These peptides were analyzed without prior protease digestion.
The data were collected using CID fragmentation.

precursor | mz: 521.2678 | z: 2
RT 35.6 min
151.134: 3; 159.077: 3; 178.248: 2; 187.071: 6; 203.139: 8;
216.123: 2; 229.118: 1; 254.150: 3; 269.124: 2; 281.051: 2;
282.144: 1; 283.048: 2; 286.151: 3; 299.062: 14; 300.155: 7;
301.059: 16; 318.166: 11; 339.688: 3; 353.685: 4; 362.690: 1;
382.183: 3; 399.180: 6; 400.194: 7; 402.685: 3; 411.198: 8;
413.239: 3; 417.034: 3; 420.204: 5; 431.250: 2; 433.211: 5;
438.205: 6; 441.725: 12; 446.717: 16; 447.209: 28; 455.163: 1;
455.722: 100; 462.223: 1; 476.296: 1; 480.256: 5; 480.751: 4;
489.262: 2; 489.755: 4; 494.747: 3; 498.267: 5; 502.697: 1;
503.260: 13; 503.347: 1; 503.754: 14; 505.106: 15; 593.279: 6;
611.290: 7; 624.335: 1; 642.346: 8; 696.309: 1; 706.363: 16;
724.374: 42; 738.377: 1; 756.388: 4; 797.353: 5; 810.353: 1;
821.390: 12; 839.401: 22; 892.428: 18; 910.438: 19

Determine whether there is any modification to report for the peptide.
No, nothing to report.

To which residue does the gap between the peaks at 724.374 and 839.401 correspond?
With a residue mass of 115.027, aspartate (D) matches the gap of 115.027.

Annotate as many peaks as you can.
y2 (203.139) | y3 (318.166) | y4 (431.250) | y6 (642.346) | y7 (756.388) | b2 (286.151) | b3 (400.194) | b5 (611.290) | b6 (724.374) | b6++ (362.690) | b7 (839.401) | b7++ (420.204) | b8 (910.438) | b8++ (455.722) | y3-H2O (300.155) | y4-H2O (413.239) | y6-H2O (624.335) | y7-H2O (738.377) | b2-NH3 (269.124) | b3-H2O (382.183) | b5-H2O (593.279) | b6-H2O (706.363) | b6-H2O++ (353.685) | b7-H2O (821.390) | b7-H2O++ (411.198) | b8-H2O (892.428) | b8-H2O++ (446.717) | b8-NH3++ (447.209) | int DA-CO (159.077) | int DA (187.071) | int ID (229.118)

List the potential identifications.
ERNPNIDAL (confidence 99%)

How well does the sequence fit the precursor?
Theoretical m/z 521.2698; mass error -3.9 ppm.

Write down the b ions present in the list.
b2, b3, b5, b6, b7 and b8.

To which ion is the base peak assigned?
You are looking at b8++ at m/z 455.722, which corresponds to the first 8 residues (ERNPNIDA), charge 2+.